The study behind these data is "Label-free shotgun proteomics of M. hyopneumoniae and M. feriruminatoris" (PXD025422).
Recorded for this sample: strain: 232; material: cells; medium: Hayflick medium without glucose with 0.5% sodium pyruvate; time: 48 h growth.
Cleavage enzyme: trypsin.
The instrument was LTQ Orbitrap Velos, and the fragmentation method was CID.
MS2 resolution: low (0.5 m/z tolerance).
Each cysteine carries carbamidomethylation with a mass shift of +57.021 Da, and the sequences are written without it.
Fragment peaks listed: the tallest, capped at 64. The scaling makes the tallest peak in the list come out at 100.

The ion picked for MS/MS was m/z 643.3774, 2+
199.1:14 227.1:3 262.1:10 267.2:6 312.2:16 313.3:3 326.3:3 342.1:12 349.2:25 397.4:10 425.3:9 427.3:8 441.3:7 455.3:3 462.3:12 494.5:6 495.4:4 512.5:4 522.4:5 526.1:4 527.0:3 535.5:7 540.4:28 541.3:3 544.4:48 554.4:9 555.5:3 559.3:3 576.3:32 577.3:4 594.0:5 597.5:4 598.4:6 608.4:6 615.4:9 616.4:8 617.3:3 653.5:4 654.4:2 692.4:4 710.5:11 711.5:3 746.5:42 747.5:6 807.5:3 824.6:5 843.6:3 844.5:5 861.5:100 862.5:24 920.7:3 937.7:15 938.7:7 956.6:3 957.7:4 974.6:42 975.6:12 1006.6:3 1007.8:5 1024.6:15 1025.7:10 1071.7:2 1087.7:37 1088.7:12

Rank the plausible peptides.
VVLLDLGNLSSR
Assignment confidence: firm

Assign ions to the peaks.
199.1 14 b2+
227.1 3 none
262.1 10 y2+
267.2 6 none
312.2 16 b3+
313.3 3 none
326.3 3 none
342.1 12 none
349.2 25 y3+
397.4 10 a4+
425.3 9 b4+
427.3 8 none
441.3 7 none
455.3 3 none
462.3 12 y4+
494.5 6 none
495.4 4 none
512.5 4 none
522.4 5 b5-H2O+
526.1 4 none
527.0 3 none
535.5 7 none
540.4 28 b5+
541.3 3 b5+ isotope
544.4 48 y10++
554.4 9 none
555.5 3 none
559.3 3 y5-NH3+
576.3 32 y5+
577.3 4 y5+ isotope
594.0 5 y11++
597.5 4 none
598.4 6 none
608.4 6 none
615.4 9 y6-H2O+
616.4 8 none
617.3 3 none
653.5 4 b6+
654.4 2 none
692.4 4 b7-H2O+
710.5 11 b7+
711.5 3 b7+ isotope
746.5 42 y7+
747.5 6 y7+ isotope
807.5 3 b8-NH3+
824.6 5 b8+
843.6 3 none
844.5 5 y8-NH3+
861.5 100 y8+
862.5 24 y8+ isotope
920.7 3 none
937.7 15 b9+
938.7 7 b9+ isotope
956.6 3 none
957.7 4 none
974.6 42 y9+
975.6 12 y9+ isotope
1006.6 3 b10-H2O+
1007.8 5 none
1024.6 15 b10+
1025.7 10 b10+ isotope
1071.7 2 none
1087.7 37 y10+
1088.7 12 y10+ isotope